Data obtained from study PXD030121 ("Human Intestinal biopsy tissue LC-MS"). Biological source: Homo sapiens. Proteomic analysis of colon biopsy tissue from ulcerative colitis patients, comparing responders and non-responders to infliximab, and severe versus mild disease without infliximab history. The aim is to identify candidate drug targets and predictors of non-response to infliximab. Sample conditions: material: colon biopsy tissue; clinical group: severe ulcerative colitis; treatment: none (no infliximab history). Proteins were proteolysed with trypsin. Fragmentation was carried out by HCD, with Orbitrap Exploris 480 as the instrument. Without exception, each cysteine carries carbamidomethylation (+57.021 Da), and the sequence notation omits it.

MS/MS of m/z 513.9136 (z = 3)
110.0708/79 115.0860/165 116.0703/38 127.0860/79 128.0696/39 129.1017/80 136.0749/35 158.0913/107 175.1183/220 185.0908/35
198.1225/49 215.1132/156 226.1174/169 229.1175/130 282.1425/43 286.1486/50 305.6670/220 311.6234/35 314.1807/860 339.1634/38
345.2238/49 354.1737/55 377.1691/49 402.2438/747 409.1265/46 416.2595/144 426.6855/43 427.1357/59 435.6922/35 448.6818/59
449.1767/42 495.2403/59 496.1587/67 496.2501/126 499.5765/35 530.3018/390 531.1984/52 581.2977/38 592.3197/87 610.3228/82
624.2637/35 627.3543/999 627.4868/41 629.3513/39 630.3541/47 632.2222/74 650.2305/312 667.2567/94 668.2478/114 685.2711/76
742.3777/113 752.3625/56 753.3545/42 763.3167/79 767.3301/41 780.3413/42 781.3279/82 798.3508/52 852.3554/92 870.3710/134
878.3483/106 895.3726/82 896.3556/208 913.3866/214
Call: ECHSK[Carbamyl]LDPQGAVR, probability 90%
PTMs: carbamylation on K5
Intensity explained: 68%
Bonds covered: 8 of 12
Protein: IgGFc-binding protein (FCGBP, Q9Y6R7)
Residues: 1077-1089
Protein's organism: Homo sapiens
Precursor neutral mass: 1538.719 Da
Residues whose order the peaks leave open: E1-H3, S4-K5, A11-V12
Assignments:
627.35: y6
314.18: y6 2+
402.24: y4
530.30: y5
175.12: y1
305.67: y6-NH3 2+
913.39: b7
896.36: b7-NH3
226.12: internal PQ
229.12: internal LD
668.25: b5-NH3
742.38: y7
158.09: y1-NH3
667.26: b5-H2O
610.32: y6-NH3
781.33: b6-NH3
895.37: b7-H2O
110.07: immonium H
685.27: b5
496.16: b4-H2O
448.68: b7-NH3 2+
427.14: b3
354.17: internal PQGA
798.35: b6
198.12: internal PQ-CO
345.22: y3
409.13: b3-H2O
780.34: b6-H2O